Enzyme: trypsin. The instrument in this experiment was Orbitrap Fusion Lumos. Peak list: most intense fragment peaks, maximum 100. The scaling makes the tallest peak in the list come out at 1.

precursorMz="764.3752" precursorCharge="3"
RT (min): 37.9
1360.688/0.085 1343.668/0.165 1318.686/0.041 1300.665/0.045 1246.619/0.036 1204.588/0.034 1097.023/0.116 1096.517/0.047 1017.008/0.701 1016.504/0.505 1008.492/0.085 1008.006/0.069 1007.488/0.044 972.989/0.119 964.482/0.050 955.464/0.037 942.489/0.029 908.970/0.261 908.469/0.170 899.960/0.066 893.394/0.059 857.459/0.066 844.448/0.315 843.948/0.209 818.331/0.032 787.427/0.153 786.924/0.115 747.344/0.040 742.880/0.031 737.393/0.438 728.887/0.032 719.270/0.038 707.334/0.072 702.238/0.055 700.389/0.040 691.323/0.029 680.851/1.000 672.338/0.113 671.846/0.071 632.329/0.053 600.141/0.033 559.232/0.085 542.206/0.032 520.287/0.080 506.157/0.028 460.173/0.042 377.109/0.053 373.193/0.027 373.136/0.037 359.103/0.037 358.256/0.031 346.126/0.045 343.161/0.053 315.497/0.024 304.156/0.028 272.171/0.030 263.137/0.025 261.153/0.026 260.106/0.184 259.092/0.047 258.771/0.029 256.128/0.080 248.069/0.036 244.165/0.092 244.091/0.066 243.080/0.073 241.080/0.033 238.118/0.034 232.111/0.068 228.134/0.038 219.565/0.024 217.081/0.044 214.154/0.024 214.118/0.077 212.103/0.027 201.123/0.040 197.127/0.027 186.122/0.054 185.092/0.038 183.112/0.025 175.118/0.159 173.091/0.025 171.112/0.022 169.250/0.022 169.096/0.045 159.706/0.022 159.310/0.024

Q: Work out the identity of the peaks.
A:
175.118	y1
520.287	y4
632.329	y11++
1360.688	y12
680.851	y12++
737.393	y13++
786.924	y14++
843.948	y15++
908.469	y16++
972.989	y17++
1016.504	y18++
1096.517	y19++
260.106	b2
719.270	b6
818.331	b7
857.459	y7-NH3
1246.619	y11-NH3
1343.668	y12-NH3
671.846	y12-H2O++
672.338	y12-NH3++
728.887	y13-NH3++
899.960	y16-NH3++
964.482	y17-NH3++
702.238	b6-NH3
232.111	a2
185.092	int(PS)
186.122	int(NV-CO)
212.103	int(NP)
214.118	int(NV)
217.081	int(SE)
241.080	int(EE-H2O)
244.091	int(EN)
248.069	int(C[Carbamidomethyl]S)
259.092	int(EE)
343.161	int(ENV)
346.126	int(SEE)
359.103	int(C[Carbamidomethyl]SE-H2O)
373.136	int(EEN)
377.109	int(C[Carbamidomethyl]SE)
506.157	int(C[Carbamidomethyl]SEE)
787.427	y14++ iso1
844.448	y15++ iso1
908.970	y16++ iso1
1017.008	y18++ iso1
1097.023	y19++ iso1

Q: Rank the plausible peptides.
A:
1. VC[Carbamidomethyl]SEENVIPSSTNPTRPFTR [99%]

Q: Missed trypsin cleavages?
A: None.

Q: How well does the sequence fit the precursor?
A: m/z (calc) = 764.3743; error = +1.1 ppm.